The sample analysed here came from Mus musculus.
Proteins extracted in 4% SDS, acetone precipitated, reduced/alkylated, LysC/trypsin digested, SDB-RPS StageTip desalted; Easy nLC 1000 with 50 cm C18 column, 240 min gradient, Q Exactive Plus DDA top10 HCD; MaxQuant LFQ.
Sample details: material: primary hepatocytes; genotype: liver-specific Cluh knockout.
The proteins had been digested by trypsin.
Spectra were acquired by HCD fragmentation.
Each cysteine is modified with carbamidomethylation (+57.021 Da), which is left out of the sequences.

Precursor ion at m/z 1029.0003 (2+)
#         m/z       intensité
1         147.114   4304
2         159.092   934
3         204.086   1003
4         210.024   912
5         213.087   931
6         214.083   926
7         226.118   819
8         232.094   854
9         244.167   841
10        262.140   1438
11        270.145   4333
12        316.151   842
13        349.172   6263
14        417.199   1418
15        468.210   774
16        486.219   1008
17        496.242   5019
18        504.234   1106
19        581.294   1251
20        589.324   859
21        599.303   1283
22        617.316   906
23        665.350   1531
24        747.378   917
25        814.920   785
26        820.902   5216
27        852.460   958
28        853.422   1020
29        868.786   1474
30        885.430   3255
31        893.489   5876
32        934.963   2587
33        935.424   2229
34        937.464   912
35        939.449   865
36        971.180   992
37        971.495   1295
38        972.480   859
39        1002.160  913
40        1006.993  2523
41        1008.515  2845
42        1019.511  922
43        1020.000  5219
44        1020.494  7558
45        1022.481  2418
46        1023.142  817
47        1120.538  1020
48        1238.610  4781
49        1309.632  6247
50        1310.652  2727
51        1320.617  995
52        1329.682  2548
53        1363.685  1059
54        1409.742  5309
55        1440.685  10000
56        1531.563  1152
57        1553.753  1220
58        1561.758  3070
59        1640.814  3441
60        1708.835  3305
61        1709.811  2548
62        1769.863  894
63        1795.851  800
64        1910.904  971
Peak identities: 147.114 -> y(1), 262.140 -> y(2), 349.172 -> y(3), 496.242 -> y(4), 893.489 -> y(7), 1008.515 -> y(8), 1238.610 -> y(10), 1309.632 -> y(11), 1440.685 -> y(12), 1553.753 -> y(13), 1640.814 -> y(14), 820.902 -> y(14)^2, 1769.863 -> y(15), 885.430 -> y(15)^2, 934.963 -> y(16)^2, 417.199 -> b(4), 504.234 -> b(5), 617.316 -> b(6), 1320.617 -> b(12), 1561.758 -> b(14), 1708.835 -> b(15), 1795.851 -> b(16), 1910.904 -> b(17), 1120.538 -> y(9)-17, 270.145 -> b(3)-18, 486.219 -> b(5)-18, 599.303 -> b(6)-18, 589.324 -> a(6), 1020.000 -> parent-18^2, 1020.494 -> parent-17^2, 316.151 -> int SVE
Interpretation: TSVESIMATEDRQLFSDK [very high, 99%]
Modified residues: none; Elemental formula: C86H141N23O33S; Explained intensity: 68%; Cleavages seen: 14 of 17; From protein: Carbamoyl-phosphate synthase [ammonia], mitochondrial (Cps1, Q8C196); Taxon: Mus musculus; Precursor neutral mass: 2055.986 Da; Cleavage: one end was not made by the enzyme